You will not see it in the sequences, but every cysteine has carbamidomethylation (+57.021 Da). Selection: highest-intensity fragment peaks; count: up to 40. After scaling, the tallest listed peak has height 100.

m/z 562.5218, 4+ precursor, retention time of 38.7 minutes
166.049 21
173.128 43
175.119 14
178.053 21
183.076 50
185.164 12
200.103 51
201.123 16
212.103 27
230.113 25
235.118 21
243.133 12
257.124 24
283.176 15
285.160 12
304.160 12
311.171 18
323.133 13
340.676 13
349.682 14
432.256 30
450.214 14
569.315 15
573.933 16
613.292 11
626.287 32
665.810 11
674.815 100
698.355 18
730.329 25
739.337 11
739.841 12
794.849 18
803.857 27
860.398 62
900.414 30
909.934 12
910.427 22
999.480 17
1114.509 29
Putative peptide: AQGATVLEEPHDVSDEHGTVR
Confidence: confident
Calculated mass: 2246.0564 Da
Precursor error: +0.8 ppm
Protein's organism: Amycolatopsis mediterranei
Labelled peaks:
y1	175.119
y4	432.256
y5	569.315
y5(2+)	285.160
y6	698.355
y6(2+)	349.682
y8	900.414
y9	999.480
y10	1114.509
y11(2+)	626.287
y12(2+)	674.815
y12(3+)	450.214
y13(2+)	739.337
y14(2+)	803.857
y15(2+)	860.398
y15(3+)	573.933
y16(2+)	909.934
b2	200.103
b3	257.124
y6-18(2+)	340.676
y13-18(2+)	730.329
y14-18(2+)	794.849
b2-17	183.076
b13-17(2+)	665.810
int TV-28	173.128
int TV	201.123
int GAT-18	212.103
int GAT	230.113
int PH	235.118
int LE	243.133
y13(2+) 13C	739.841

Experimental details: The material is from Amycolatopsis mediterranei S699. Conditions of this sample: material: cells. Digest: trypsin. Run on Q Exactive.